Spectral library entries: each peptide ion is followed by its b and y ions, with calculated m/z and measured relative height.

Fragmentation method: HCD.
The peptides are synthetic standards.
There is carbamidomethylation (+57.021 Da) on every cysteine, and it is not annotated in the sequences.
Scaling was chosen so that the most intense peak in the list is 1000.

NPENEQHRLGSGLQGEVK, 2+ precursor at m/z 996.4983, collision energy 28
246.18[147] y(2) / 375.22[133] y(3) / 432.25[160] y(4) / 560.30[173] y(5) / 584.23[120] b(5)
780.88[160] b(14) 2+ / 817.44[133] y(8) / 826.43[333] y(15) 2+ / 873.91[1000] b(16) 2+ / 890.95[293] y(16) 2+
923.45[813] b(17) 2+ / 939.48[733] y(17) 2+ / 1005.45[147] b(8) / 1118.53[173] b(9) / 1143.65[213] y(11)
1280.71[187] y(12) / 1432.69[133] b(13) / 1560.75[107] b(14) / 1651.85[133] y(15)

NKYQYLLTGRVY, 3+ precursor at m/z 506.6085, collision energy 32
136.07[690] imm Y / 182.08[210] y(1) / 243.15[60] b(2) / 267.64[30] b(4) 2+ / 281.15[20] y(2)
298.16[70] y(5) 2+ / 349.17[60] b(5) 2+ / 354.71[30] y(6) 2+ / 405.71[20] b(6) 2+ / 406.21[100] b(3)
437.25[20] y(3) / 494.27[360] y(4) / 512.78[10] b(8) 2+ / 534.27[230] b(4) / 595.32[1000] y(5)
697.33[370] b(5) / 708.40[770] y(6) / 810.41[130] b(6) / 821.49[80] y(7) / 923.50[20] b(7)

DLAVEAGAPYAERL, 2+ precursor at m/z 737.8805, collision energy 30
229.12[610] b(2) / 288.20[60] y(2) / 300.16[1000] b(3) / 399.22[150] b(4) / 417.25[30] y(3)
488.28[30] y(4) / 528.27[70] b(5) / 599.30[30] b(6) / 651.35[20] y(5) / 656.33[40] b(7)
727.36[30] b(8) / 748.40[640] y(6) / 819.44[140] y(7) / 876.46[590] y(8) / 947.49[460] y(9)
1058.52[40] b(11) / 1076.54[620] y(10) / 1175.61[150] y(11) / 1246.64[50] y(12)

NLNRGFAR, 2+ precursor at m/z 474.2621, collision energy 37
175.12[1000] y(1) / 228.13[211] b(2) / 246.16[122] y(2) / 303.68[78] y(5) 2+ / 342.18[44] b(3)
360.70[56] y(6) 2+ / 393.22[89] y(3) / 417.24[111] y(7) 2+ / 450.25[600] y(4) / 498.28[89] b(4)
555.30[78] b(5) / 702.37[178] b(6) / 720.39[33] y(6) / 773.41[244] b(7)

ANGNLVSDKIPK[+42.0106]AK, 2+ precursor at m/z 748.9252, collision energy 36
147.11[140] y(1) / 186.09[90] b(2) / 218.15[60] y(2) / 243.11[50] b(3) / 357.15[70] b(4)
388.26[60] y(3) / 464.78[20] y(8) 2+ / 470.24[90] b(5) / 485.31[1000] y(4) / 569.30[20] b(6)
598.39[90] y(5) / 656.39[40] y(12) 2+ / 726.49[40] y(6) / 841.51[20] y(7) / 928.55[150] y(8)
1012.54[40] b(10) / 1027.61[80] y(9)

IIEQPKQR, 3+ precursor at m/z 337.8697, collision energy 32
175.12[270] y(1) / 264.67[120] y(4) 2+ / 303.18[80] y(2) / 393.22[30] y(6) 2+ / 431.27[120] y(3)
528.33[1000] y(4) / 656.38[200] y(5) / 785.43[180] y(6)

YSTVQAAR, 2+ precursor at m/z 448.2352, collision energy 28
175.12[100] y(1) / 223.13[40] y(4) 2+ / 246.16[70] y(2) / 251.10[220] b(2) / 272.66[100] y(5) 2+
317.19[230] y(3) / 445.25[940] y(4) / 544.32[580] y(5) / 645.37[1000] y(6) / 732.40[860] y(7)

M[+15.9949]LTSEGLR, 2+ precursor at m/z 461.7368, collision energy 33
175.12[150] y(1) / 261.13[280] b(2) / 288.20[20] y(2) / 345.22[280] y(3) / 362.17[40] b(3)
474.27[130] y(4) / 561.30[450] y(5) / 662.35[1000] y(6) / 775.43[150] y(7)

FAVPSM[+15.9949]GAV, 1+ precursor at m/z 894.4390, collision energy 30
219.11[70] b(2) / 318.18[30] b(3) / 393.18[80] y(4) / 415.23[10] b(4) / 480.21[50] y(5)
577.27[1000] y(6) / 649.30[20] b(6) / 676.33[90] y(7) / 777.36[20] b(8)

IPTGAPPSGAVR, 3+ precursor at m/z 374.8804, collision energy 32
175.12[739] y(1) / 211.14[116] b(2) / 274.19[145] y(2) / 293.67[116] y(6) 2+ / 342.20[232] y(7) 2+
345.22[145] y(3) / 369.21[72] b(4) / 402.25[681] y(4) / 440.25[580] b(5) / 489.28[1000] y(5)
537.30[72] b(6) / 586.33[768] y(6) / 683.38[72] y(7)

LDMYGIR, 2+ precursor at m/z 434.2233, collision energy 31
175.12[160] y(1) / 229.12[310] b(2) / 288.20[30] y(2) / 320.17[10] y(5) 2+ / 345.22[350] y(3)
360.16[30] b(3) / 508.29[580] y(4) / 639.33[1000] y(5) / 754.36[930] y(6)

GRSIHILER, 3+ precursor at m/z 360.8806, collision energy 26
175.12[210] y(1) / 214.13[20] b(2) / 265.67[40] y(4) 2+ / 276.16[520] b(5) 2+ / 301.16[100] b(3)
304.16[160] y(2) / 332.70[90] b(6) 2+ / 334.20[130] y(5) 2+ / 389.24[20] b(7) 2+ / 414.25[440] b(4)
417.25[1000] y(3) / 434.26[20] y(7) 2+ / 453.76[10] b(8) 2+ / 530.33[670] y(4) / 551.30[620] b(5)
664.39[20] b(6) / 667.39[30] y(5)